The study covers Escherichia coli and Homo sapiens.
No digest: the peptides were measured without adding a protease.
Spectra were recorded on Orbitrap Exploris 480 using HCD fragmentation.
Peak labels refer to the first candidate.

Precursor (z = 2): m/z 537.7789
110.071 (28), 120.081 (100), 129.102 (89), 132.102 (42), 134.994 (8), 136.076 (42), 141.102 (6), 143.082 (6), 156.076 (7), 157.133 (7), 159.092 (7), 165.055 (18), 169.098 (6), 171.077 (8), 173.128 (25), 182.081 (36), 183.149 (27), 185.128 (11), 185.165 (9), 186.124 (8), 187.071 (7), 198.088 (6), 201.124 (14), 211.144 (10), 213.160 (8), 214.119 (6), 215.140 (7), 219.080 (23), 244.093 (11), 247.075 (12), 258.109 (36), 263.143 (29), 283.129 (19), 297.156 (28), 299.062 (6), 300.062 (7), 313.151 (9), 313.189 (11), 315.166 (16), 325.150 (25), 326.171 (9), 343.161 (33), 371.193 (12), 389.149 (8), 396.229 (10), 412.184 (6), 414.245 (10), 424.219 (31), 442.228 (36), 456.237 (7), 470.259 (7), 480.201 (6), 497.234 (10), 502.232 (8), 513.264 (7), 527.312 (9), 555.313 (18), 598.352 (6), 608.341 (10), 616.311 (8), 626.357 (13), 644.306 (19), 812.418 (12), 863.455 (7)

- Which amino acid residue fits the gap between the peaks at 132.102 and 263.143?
  The observed gap, 131.041, agrees with the residue mass of methionine (M), 131.040.

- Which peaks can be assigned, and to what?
  132.102 is y1, 263.143 is y2, 187.071 is b2, 244.093 is b3, 343.161 is b4, 442.228 is b5, 555.313 is b6, 626.357 is b7, 812.418 is b9, 502.232 is y5-H2O, 325.150 is b4-H2O, 424.219 is b5-H2O, 608.341 is b7-H2O, 315.166 is a4, 598.352 is a7, 214.119 is int. GGV, 258.109 is int. AAD, 313.189 is int. GGVV, 371.193 is int. IAAD, 389.149 is int. AADM

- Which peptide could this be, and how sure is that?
  EGGVVIAADML, 0.99

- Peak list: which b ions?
  b2, b3, b4, b5, b6, b7 and b9.